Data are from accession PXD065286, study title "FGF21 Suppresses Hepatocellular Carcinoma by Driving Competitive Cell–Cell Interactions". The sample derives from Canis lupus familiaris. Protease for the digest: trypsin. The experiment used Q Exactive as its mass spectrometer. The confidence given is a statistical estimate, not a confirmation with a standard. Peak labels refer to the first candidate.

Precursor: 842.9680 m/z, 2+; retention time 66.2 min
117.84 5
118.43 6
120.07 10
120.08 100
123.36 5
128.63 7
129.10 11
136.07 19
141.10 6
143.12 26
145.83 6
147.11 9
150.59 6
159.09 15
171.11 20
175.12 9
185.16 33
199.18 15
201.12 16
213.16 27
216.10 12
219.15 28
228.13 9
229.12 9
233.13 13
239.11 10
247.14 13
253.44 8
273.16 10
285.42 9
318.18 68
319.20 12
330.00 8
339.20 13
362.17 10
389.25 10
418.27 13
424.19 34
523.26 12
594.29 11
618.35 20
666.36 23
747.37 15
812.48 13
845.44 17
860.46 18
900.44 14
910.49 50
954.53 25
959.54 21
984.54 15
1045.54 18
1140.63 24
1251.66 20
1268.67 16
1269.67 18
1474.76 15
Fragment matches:
y1 +K: 147.11
y3 +AT: 319.20
y4 +V: 418.27
y8: 954.53
y10 +SV: 1140.63
b2 +GI: 171.11
b3 +F: 318.18
y1-H2O: 129.10
y11-NH3: 1251.66
a2: 143.12
int PYY: 424.19
int PYYV: 523.26
int PYYVA: 594.29
immonium F: 120.08
immonium Y: 136.07
Proposed sequence: GIFVQSVLPYYVATK, probability 0.99
Modified residues: none | Formula: C82H125N17O21 | Precursor error: -1.3 ppm | Backbone bonds with an ion: 7 of 14 | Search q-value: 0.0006 | From protein: Very-long-chain 3-oxoacyl-CoA reductase (HSD17B12, A0A8C0MDV5) | Taxon: Canis lupus | Order not shown by the fragments: G1-I2, V4-Q5, S6-V7, L8-Y11, A13-T14